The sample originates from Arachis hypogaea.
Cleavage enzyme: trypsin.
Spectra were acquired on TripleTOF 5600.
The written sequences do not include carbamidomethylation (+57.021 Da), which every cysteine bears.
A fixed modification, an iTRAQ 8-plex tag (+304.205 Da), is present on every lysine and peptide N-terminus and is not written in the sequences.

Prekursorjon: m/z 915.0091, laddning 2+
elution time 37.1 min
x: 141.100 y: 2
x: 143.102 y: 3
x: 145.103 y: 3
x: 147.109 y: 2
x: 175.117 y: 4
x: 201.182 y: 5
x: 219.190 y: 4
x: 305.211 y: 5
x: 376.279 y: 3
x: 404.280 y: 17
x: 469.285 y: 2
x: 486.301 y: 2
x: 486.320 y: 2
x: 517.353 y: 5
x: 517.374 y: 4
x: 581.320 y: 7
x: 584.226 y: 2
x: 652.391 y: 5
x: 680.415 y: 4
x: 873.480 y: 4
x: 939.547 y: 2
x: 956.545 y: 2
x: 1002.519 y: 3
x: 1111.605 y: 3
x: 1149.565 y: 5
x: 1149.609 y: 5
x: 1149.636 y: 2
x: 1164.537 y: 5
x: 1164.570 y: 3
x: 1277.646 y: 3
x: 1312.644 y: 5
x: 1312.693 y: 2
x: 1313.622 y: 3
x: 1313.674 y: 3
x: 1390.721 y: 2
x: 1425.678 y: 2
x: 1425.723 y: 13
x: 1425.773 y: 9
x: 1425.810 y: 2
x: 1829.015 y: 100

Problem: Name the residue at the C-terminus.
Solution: The residue is arginine (R).

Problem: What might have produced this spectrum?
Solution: VLYFESVSNPTLR
Confidence: near certain
Other contenders: none

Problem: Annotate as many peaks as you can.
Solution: y1 at 175.117, intact tag at 305.211, a1 at 376.279, b1 at 404.280, y4-NH3 at 469.285, y4 at 486.301, b2 at 517.374, b3 at 680.415, y8 at 873.480, b5 at 956.545, y9 at 1002.519, y10 at 1149.609, y11 at 1312.644, y12 at 1425.723, p at 1829.015

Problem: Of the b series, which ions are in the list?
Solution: b1, b2, b3 and b5.

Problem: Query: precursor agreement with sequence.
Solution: The calculated m/z equals 915.0092; accordingly, the error equals -0.1 ppm.

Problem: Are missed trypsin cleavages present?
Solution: Missed sites: 0.

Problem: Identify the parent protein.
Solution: Methionine gamma-lyase (Ahy_B09g097316, A0A444XPF7), residues 184 to 196.